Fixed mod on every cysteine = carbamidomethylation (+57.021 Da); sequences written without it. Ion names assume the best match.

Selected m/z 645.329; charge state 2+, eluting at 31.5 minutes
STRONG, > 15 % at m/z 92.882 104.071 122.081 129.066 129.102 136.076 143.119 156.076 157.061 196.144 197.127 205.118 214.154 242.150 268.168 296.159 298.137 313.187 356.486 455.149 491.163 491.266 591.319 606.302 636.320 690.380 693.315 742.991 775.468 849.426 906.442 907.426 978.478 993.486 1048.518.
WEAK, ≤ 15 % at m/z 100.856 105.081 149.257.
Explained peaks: int. AG (129.066); y1-H2O (129.102); a2 (214.154); b2 (242.150); b3-NH3 (296.159); b3 (313.187); y4 (491.266); y5 (606.302); precursor-H2O 2+ (636.320); y6 (693.315); y8 (849.426); y9 (906.442); y11 (1048.518)
Leading candidate: QLAAGGVSDCLAK - confident
Modified residues: only the fixed ones | Formula: C53H92N16O19S | Calculated monoisotopic mass: 1288.6445 Da | Share of listed intensity explained: 44% | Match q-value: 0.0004 | Protein: Plasminogen (Plg, P20918) | Species: Mus musculus | Neutral mass: 1288.643 Da

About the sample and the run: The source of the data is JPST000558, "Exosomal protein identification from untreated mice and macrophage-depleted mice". The sample originates from Mus musculus. Protein digestion was performed with trypsin. Data were collected on Q Exactive.